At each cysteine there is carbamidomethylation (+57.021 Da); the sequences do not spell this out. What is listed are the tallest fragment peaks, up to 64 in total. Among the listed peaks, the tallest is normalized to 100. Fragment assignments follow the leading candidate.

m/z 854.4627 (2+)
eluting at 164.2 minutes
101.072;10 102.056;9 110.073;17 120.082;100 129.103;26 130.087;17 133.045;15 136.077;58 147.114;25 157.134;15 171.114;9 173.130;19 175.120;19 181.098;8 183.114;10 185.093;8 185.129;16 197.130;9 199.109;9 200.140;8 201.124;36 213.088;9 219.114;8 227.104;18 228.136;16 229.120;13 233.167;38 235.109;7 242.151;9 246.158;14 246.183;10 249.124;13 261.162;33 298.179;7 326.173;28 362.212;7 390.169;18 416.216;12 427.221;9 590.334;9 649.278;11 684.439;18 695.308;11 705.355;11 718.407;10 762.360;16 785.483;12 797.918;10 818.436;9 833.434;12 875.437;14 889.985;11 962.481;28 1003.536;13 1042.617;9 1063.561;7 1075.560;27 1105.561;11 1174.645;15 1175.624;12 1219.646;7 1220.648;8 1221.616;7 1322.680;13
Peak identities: 120.082 [imm(F)]; 962.481 [y8]; 1075.560 [y9]; 175.120 [y1]; 185.129 [b2]; 762.360 [y6]; 133.045 [imm(C(cam))]; 157.134 [a2]; 1174.645 [y10]; 246.158 [y2]; 875.437 [y7]; 649.278 [y5]; 102.056 [imm(E)]
Candidates:
* ALTTFVLSLINCEAR (prob. 0.99)
Monoisotopic mass: 1706.9025 Da
Precursor error: +4.9 ppm
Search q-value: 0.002
Protein: Ammonium permease (FRP3, A0A1D8PHP8)
Residues: 98-112
Precursor neutral mass: 1706.911 Da
Cleavage: one end was not made by the enzyme
Stretches of unproven order: A1-L2, T3-F5, N11-E13

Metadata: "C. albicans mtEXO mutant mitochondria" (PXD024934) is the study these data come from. Sample: Candida albicans. Recorded for this sample: material: isolated mitochondria; extract: FASP trypsin digest. Enzyme used for proteolysis: trypsin. The mass spectrometer used was LTQ Orbitrap Elite, with HCD as the fragmentation method.